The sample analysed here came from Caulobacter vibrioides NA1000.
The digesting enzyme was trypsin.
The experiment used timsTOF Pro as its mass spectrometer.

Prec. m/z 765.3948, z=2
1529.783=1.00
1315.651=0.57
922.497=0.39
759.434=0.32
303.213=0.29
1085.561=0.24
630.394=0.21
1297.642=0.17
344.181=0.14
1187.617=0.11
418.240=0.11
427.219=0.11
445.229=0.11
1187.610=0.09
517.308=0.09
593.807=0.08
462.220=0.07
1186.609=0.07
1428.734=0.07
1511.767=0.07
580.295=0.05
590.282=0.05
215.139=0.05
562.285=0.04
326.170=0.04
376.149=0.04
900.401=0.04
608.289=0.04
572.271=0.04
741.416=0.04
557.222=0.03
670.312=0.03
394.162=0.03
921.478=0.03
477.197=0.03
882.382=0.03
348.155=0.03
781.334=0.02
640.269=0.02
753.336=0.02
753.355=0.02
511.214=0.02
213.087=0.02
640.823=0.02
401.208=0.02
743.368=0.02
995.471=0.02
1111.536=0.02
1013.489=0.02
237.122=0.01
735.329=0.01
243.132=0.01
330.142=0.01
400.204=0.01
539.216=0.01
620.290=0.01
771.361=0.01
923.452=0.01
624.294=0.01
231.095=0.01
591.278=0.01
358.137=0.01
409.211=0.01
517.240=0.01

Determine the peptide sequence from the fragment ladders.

Precursor at m/z 765.3948 and 2+, hence neutral mass 1528.775 Da.

y ions, from the C-terminus, starting at water plus a proton (19.018):
y2 303.213: +284.195 = a gap that could be K + R
y3 418.240: +115.027 = D
y4 517.308: +99.068 = V
y5 630.394: +113.086 = L/I
y6 759.434: +129.040 = E
y7 922.497: +163.063 = Y
y8 1085.561: +163.064 = Y
y9 1186.609: +101.048 = T
y10 1315.651: +129.042 = E
y11 1428.734: +113.083 = L/I
Difference between MH+ and the last y ion: 101.05 = T

From a start of one proton (1.007), the b ions read from the N-terminal end:
b2 215.139: +214.132 = a gap that could be L/I + T
b3 344.181: +129.042 = E
b4 445.229: +101.048 = T
b5 608.289: +163.060 = Y
b6 771.361: +163.072 = Y
b7 900.401: +129.040 = E
b8 1013.489: +113.088 = L/I

Result: TLETYYELVD<gap 284.195>, incomplete where a mass is shown. L is written for L/I.

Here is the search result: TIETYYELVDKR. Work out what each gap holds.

KR accounts for the 284.195 gap (calc. 284.196).
Peptide mass: 1528.777 Da (calculated).

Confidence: very strong, 99%
Peak annotations:
* 215.139 = b2
* 243.132 = int(IE)
* 303.213 = y2
* 326.170 = b3-H2O
* 344.181 = b3
* 376.149 = int(ETY-H2O)
* 394.162 = int(ETY)
* 418.240 = y3
* 427.219 = b4-H2O
* 445.229 = b4
* 517.308 = y4
* 557.222 = int(ETYY)
* 580.295 = a5
* 590.282 = b5-H2O
* 593.807 = y9 2+
* 608.289 = b5
* 630.394 = y5
* 759.434 = y6
* 771.361 = b6
* 882.382 = b7-H2O
* 900.401 = b7
* 922.497 = y7
* 995.471 = b8-H2O
* 1013.489 = b8
* 1085.561 = y8
* 1186.609 = y9
* 1187.610 = y9 M+1
* 1297.642 = y10-H2O
* 1315.651 = y10
* 1428.734 = y11
* 1529.783 = precursor